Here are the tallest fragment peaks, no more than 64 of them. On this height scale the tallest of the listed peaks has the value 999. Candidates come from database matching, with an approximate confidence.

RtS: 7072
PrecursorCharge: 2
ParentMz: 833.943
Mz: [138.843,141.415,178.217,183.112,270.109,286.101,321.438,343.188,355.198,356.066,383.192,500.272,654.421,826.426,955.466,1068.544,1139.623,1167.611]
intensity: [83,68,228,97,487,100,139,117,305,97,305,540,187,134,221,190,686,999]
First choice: WRPIASDEIVPGDIV, fairly confident
PTMs: none
Calculated mass: 1665.8726 Da
Cleavages seen: 5 of 14
Measured neutral mass: 1665.871 Da
Order not shown by the fragments: W1-R2, P3-D7, P11-V15
What each peak is: 270.109: internal PGD | 343.188: b2 | 383.192: internal PGDI | 500.272: y5 | 826.426: b7 | 955.466: b8 | 1068.544: b9 | 1139.623: a10 | 1167.611: b10

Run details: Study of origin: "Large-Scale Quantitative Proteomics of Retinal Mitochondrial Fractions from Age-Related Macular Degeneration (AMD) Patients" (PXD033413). Sample from Homo sapiens. Sample details: material: retinal pigment epithelium, organelle-enriched fraction; clinical group: early AMD (Minnesota Grading System stage 2). The proteins underwent trypsin digestion. The peptides were measured on Orbitrap Fusion Lumos.